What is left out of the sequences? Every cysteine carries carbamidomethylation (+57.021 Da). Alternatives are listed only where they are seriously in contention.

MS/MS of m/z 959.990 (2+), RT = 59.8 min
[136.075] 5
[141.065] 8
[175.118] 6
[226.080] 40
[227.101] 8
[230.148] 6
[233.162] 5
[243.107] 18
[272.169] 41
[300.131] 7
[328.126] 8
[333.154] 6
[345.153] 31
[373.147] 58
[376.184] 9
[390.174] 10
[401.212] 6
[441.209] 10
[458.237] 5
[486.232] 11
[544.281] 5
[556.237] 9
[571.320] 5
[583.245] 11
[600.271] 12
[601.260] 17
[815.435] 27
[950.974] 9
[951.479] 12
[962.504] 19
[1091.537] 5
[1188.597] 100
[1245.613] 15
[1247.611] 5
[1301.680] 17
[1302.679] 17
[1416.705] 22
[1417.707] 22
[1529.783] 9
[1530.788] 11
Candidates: unassigned

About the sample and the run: Experimental condition: material: liver. The peptides come from proteins digested with trypsin. Fragmentation was carried out by HCD.